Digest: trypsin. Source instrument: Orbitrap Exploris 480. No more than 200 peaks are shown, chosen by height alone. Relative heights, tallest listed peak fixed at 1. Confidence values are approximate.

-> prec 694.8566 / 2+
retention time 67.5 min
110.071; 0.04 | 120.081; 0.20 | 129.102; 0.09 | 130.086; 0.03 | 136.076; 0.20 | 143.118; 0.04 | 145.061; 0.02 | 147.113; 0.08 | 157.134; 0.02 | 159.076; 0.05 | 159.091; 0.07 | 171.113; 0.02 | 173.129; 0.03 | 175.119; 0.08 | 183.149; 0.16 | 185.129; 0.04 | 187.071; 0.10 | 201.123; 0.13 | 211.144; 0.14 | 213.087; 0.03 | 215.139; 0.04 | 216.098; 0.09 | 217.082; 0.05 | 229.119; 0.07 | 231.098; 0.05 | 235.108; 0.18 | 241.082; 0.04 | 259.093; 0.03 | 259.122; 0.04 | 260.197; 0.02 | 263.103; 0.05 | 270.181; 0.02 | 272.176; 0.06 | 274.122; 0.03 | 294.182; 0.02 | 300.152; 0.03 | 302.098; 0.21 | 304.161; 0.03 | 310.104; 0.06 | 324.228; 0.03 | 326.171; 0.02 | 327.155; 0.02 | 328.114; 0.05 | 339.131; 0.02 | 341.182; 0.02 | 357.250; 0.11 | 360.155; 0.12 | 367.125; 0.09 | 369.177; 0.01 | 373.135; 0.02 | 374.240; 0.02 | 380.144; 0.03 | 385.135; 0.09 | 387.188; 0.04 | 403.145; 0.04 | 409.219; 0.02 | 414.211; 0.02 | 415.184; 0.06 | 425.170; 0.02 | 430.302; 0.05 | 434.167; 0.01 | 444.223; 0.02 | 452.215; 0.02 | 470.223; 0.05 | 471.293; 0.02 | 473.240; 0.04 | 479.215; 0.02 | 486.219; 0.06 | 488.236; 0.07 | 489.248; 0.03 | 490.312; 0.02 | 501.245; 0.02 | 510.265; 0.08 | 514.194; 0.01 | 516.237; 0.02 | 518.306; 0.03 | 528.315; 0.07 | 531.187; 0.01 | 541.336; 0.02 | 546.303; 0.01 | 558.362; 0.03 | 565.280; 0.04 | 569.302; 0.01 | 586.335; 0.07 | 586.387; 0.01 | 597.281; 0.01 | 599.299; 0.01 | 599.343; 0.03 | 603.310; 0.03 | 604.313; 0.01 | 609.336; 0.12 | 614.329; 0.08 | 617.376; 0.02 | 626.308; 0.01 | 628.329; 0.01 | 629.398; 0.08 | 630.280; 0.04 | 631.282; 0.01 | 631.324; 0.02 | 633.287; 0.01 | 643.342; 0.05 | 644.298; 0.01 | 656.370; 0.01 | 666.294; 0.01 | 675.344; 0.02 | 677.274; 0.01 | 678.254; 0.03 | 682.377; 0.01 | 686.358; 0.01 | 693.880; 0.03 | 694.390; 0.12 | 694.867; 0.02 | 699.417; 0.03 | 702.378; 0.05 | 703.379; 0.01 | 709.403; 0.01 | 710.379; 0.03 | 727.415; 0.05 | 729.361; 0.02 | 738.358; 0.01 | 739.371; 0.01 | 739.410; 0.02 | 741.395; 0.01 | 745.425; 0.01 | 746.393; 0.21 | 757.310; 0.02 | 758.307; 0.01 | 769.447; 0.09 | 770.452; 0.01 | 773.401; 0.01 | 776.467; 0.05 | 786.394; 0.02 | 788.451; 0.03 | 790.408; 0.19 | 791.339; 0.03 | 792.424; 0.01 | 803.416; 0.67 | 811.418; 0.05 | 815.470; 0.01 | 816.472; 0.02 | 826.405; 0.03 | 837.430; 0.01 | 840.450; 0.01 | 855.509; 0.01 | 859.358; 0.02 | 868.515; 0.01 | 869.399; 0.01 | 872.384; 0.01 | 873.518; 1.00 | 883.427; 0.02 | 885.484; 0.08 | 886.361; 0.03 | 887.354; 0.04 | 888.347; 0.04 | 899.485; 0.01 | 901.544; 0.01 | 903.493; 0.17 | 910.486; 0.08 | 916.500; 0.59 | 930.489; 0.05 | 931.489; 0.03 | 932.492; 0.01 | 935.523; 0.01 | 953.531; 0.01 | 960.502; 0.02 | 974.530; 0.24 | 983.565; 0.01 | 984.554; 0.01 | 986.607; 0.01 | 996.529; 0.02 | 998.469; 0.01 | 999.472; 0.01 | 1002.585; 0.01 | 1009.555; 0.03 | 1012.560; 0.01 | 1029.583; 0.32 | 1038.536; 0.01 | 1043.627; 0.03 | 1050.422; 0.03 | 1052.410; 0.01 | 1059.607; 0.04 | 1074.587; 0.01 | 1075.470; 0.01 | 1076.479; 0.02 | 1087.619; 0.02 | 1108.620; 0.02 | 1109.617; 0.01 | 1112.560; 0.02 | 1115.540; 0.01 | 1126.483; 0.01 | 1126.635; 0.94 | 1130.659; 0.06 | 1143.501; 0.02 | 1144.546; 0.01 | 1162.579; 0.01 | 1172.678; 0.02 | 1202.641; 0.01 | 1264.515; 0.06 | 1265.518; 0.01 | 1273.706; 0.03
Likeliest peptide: DADIAIFDGNPLK
Confidence: high, 99%
PTMs: none
Bond coverage: 11 of 12
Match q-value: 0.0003
Interpreted peaks:
- 120.081: imm(F)
- 129.102: y_1-H2O
- 130.086: y_1-NH3
- 147.113: y_1
- 159.076: a_2
- 187.071: b_2
- 260.197: y_2
- 302.098: b_3
- 357.250: y_3
- 387.188: a_4
- 415.184: b_4
- 471.293: y_4
- 486.219: b_5
- 528.315: y_5
- 599.299: b_6
- 643.342: y_6
- 790.408: y_7
- 885.484: y_8-H2O
- 903.493: y_8
- 974.530: y_9
- 1087.619: y_10
- 1202.641: y_11